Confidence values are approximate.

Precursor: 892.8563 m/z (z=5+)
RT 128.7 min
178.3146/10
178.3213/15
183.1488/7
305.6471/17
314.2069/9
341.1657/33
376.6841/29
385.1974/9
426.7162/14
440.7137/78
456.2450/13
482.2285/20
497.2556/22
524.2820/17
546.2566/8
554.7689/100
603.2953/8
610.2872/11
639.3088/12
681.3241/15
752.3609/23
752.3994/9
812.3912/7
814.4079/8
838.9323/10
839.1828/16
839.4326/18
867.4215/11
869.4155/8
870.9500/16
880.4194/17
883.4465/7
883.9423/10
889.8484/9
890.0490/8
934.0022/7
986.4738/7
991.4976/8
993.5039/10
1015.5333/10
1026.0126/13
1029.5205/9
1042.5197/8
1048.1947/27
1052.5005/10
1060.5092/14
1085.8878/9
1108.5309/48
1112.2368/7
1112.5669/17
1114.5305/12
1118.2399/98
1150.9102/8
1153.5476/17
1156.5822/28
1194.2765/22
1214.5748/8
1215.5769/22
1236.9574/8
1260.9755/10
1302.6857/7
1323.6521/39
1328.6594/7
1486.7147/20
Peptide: MRGHQAAQLDPLGLWQRPAPADLSINHYGLTNADLDTTFR, 80%; or MRGHQAAQLDPLGLWKRPAPADLSINHYGLTNADLDTTFR, 20%
Neutral mass: 4459.245 Da
Assigned peaks (top candidate): b5(2+) = 305.6471, internal LSI = 314.2069, b6(2+) = 341.1657, b7(2+) = 376.6841, b8(2+) = 440.7137, b4 = 482.2285, b9(2+) = 497.2556, y4 = 524.2820, b10-NH3(2+) = 546.2566, b10(2+) = 554.7689, b11(2+) = 603.2953, b5 = 610.2872, y5 = 639.3088, b6 = 681.3241, b7 = 752.3609, y6 = 752.3994, y14(2+) = 812.3912, y7 = 867.4215, y15(2+) = 869.4155, b8 = 880.4194, y26(3+) = 991.4976, b9 = 993.5039, y18(2+) = 1026.0126, y28(3+) = 1048.1947, y9 = 1052.5005, y29(3+) = 1085.8878, b10 = 1108.5309, y30(3+) = 1118.2399, y10 = 1153.5476, y31(3+) = 1156.5822, y32(3+) = 1194.2765, b34(3+) = 1236.9574, y12 = 1323.6521, y13 = 1486.7147

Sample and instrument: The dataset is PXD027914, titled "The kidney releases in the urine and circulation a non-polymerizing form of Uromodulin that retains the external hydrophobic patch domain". Recorded for this sample: organism: Homo sapiens; method: Orbitrap Fusion Lumos, trypsin digest, EThcD. enzyme=trypsin. Frag. method: HCD.